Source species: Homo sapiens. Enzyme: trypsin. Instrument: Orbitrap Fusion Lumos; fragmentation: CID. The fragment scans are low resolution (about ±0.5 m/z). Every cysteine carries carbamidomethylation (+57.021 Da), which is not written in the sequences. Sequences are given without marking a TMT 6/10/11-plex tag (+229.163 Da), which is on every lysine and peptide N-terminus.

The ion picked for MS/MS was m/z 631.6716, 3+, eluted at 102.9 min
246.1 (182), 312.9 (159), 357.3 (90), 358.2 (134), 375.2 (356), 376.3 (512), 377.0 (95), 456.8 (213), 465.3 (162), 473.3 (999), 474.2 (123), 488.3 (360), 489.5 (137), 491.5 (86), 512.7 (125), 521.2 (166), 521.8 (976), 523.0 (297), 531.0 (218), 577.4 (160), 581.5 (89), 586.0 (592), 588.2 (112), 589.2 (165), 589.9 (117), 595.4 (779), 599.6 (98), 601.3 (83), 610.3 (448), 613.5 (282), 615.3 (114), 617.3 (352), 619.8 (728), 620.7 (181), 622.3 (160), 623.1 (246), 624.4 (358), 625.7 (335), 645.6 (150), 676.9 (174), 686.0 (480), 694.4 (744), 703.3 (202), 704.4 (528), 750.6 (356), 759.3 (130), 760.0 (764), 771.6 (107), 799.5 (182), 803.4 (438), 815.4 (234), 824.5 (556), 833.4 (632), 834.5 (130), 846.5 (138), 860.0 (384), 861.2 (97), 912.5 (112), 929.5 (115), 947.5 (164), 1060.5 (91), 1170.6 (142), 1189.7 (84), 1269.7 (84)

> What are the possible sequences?
LSVSTETLESELEAR (99%)

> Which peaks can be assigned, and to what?
y2+ = 246.1, y3+ = 375.2, y4+ = 488.3, y5+ = 617.3, y6+ = 704.4, y7+ = 833.4, y10++ = 589.2, b6+ = 846.5, b7+ = 947.5, b8+ = 1060.5, b8++ = 531.0, b9+ = 1189.7, b9++ = 595.4, b11++ = 703.3, b12++ = 760.0, b13++ = 824.5, b14++ = 860.0, y3-H2O+ = 357.3, y3-NH3+ = 358.2, b8-H2O++ = 521.8, b11-H2O++ = 694.4, y7-H2O+ or b13-H2O++ = 815.4, b7-H2O+ or y8-NH3+ = 929.5, precursor-H2O+++ = 625.7, y7+ iso1 = 834.5

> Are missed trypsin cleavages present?
It has none.

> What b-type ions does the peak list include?
b6, b7, b8, b9, b11, b12, b13 and b14.